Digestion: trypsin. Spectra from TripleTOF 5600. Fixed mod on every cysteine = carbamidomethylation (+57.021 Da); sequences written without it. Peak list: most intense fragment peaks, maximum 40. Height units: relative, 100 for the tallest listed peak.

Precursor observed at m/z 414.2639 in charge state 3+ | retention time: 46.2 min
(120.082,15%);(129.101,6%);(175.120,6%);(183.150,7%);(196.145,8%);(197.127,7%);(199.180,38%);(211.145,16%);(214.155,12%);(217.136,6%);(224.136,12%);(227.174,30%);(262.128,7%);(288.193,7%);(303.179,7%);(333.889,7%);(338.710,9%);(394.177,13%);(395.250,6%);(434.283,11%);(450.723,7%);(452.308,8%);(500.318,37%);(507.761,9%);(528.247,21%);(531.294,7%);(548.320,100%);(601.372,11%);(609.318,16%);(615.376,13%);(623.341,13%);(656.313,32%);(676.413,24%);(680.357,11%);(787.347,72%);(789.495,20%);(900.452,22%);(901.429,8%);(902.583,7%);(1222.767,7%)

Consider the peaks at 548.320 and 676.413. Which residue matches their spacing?
gap=128.093; residue=lysine (K); residue mass=128.095

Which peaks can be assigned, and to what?
175.120 y1, 214.155 a2, 224.136 b2-H2O, 338.710 y5++, 395.250 y6++, 434.283 b4-H2O, 500.318 y8++, 531.294 y4-NH3, 548.320 y4, 676.413 y5, 789.495 y6, 902.583 y7

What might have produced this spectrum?
QLPLIKPYLR, probability 99%

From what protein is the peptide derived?
Clathrin heavy chain (A0A8C1G371), residues 1455 to 1464; it is shared, with other genes numbering 20.

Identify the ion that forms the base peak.
The ion at m/z 548.320 is y4, corresponding to the last 4 residues (PYLR), charge 1+.